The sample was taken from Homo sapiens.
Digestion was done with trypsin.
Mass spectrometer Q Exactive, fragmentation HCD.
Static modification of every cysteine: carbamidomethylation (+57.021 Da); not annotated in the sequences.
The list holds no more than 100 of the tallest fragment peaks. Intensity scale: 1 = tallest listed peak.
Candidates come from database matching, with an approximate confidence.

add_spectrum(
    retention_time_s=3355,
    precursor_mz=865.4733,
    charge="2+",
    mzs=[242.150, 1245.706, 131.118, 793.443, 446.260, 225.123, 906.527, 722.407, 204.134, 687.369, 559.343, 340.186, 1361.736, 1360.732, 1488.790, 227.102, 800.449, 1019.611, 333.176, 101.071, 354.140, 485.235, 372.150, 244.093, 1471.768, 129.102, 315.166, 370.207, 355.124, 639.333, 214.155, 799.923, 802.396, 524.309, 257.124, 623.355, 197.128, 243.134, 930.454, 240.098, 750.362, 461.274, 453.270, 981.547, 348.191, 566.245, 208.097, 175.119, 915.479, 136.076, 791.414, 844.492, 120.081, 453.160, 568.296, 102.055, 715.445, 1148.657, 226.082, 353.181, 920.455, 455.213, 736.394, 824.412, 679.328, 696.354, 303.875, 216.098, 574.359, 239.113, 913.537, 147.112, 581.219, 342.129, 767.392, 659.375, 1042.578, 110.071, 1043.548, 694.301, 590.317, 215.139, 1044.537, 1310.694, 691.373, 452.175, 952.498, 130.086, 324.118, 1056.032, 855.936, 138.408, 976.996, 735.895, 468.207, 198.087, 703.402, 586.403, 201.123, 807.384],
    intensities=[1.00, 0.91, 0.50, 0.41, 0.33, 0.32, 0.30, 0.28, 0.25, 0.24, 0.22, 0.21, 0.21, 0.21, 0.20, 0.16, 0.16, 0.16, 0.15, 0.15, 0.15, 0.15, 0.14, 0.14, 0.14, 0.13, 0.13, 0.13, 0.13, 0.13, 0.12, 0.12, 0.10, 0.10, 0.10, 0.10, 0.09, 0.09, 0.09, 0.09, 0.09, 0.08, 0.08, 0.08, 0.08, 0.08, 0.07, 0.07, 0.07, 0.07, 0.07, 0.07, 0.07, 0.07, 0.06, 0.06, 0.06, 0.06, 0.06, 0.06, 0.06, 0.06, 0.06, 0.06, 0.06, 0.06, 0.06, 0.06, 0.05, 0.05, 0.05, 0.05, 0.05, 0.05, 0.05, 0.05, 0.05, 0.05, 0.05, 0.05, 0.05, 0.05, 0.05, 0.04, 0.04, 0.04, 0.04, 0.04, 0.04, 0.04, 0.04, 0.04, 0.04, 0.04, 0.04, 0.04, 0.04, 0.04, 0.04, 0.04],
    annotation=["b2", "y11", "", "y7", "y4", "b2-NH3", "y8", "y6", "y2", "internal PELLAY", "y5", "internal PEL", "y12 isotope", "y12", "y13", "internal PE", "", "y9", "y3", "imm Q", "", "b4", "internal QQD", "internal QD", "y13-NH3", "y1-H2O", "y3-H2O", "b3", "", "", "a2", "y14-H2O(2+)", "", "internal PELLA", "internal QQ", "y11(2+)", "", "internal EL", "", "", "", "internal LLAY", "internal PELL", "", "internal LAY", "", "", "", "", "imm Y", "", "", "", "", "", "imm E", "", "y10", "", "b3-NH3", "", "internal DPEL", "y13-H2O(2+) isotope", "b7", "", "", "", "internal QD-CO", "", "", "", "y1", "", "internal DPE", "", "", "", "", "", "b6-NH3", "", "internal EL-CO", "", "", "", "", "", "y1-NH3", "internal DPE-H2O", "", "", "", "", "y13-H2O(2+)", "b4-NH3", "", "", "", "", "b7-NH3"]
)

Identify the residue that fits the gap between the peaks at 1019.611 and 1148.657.
Measured gap 129.046 versus residue mass 129.043: a match to glutamate (E).

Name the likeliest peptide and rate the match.
IQQDPELLAYILEGK (near certain)

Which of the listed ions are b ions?
b2, b3, b4 and b7.

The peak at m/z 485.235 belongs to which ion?
m/z 485.235 is due to b4, that is, the first 4 residues (IQQD), charge 1+.

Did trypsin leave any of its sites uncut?
The peptide contains none.

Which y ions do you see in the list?
y1, y2, y3, y4, y5, y6, y7, y8, y9, y10, y11, y12 and y13.